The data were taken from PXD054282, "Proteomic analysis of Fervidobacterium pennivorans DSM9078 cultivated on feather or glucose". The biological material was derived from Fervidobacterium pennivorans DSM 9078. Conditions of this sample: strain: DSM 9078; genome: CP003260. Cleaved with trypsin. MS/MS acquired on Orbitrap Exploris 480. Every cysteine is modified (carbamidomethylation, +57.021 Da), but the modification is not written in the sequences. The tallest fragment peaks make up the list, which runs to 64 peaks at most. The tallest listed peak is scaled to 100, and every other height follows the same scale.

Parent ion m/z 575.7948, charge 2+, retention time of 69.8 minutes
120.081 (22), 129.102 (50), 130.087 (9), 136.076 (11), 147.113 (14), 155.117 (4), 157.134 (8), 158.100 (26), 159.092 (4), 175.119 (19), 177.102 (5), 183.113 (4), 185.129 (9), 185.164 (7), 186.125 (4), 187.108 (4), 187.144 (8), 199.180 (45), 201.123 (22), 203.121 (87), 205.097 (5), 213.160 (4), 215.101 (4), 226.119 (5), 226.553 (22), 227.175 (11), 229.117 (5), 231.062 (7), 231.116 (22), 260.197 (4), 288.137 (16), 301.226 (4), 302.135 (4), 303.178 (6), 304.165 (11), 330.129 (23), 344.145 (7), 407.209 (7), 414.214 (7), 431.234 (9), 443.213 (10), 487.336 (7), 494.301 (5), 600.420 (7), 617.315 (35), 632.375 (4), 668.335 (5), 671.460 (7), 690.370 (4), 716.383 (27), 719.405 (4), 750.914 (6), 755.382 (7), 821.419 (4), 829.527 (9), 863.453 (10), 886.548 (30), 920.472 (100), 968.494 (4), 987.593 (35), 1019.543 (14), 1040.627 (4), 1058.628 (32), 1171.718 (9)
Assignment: MVGFVWQGAR - secure
Theoretical neutral mass: 1149.5753 Da
Precursor mass error: -0.2 ppm
Explained intensity: 43%
Order not fixed by the main ion series: G8-A9
Fragment annotation: 120.081 imm. F, 159.092 imm. W, 175.119 y1, 177.102 int GF-28, 203.121 a2, 205.097 int GF, 231.116 b2, 288.137 b3, 303.178 y3, 304.165 int VGF, 414.214 y4-17, 431.234 y4, 617.315 y5, 716.383 y6, 863.453 y7, 920.472 y8, 1019.543 y9